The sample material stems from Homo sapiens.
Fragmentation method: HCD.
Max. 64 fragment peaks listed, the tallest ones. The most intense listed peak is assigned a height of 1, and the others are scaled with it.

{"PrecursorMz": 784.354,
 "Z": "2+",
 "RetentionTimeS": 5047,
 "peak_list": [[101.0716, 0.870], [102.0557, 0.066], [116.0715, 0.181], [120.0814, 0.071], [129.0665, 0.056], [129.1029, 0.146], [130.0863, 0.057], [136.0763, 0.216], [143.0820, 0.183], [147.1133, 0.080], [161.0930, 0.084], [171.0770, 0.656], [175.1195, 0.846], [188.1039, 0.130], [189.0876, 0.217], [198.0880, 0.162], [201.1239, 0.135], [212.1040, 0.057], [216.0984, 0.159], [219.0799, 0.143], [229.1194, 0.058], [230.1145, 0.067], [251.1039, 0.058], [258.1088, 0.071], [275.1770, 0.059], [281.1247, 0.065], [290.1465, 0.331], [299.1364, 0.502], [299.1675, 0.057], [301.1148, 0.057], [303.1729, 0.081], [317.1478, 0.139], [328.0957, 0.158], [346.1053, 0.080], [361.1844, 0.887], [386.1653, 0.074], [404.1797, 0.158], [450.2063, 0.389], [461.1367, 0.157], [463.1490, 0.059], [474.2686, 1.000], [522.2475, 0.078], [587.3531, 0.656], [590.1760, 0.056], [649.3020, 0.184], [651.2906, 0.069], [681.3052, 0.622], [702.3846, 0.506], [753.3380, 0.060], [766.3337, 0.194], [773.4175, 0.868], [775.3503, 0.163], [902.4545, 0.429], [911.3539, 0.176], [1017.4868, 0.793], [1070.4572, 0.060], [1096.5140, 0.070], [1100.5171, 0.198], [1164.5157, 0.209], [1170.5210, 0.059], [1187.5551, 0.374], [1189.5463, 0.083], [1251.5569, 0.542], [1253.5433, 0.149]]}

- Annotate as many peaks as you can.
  [(101.0716, "immonium Q"), (102.0557, "immonium E"), (161.0930, "a2"), (171.0770, "b2-H2O"), (175.1195, "y1"), (188.1039, "int. QS-CO"), (189.0876, "b2"), (198.0880, "int. QS-H2O"), (201.1239, "int. DI-CO"), (212.1040, "int. TQ-H2O"), (216.0984, "int. QS"), (229.1194, "int. DI"), (230.1145, "int. TQ"), (290.1465, "y2"), (299.1364, "b3-H2O"), (317.1478, "b3"), (361.1844, "y3"), (386.1653, "b4-H2O"), (404.1797, "b4"), (463.1490, "int. M[+15.9949]DEA"), (474.2686, "y4"), (587.3531, "y5"), (681.3052, "y12-H2O++"), (702.3846, "y6"), (773.4175, "y7"), (775.3503, "prec-H2O++"), (902.4545, "y8"), (1017.4868, "y9"), (1164.5157, "y10"), (1187.5551, "y11-CH4SO"), (1251.5569, "y11")]

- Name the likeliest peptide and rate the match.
  STQSM[+15.9949]DEADILADR
Certainty: 99%
Alternative assignments: none found

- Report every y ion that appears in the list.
  y1, y2, y3, y4, y5, y6, y7, y8, y9, y10 and y11.

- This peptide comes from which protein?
  ATP-binding cassette sub-family A member 6 (ABCA6, Q8N139), residues 669 to 682.

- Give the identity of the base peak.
  The m/z 474.2686 peak is y4, meaning the last 4 residues (LADR), charge 1+.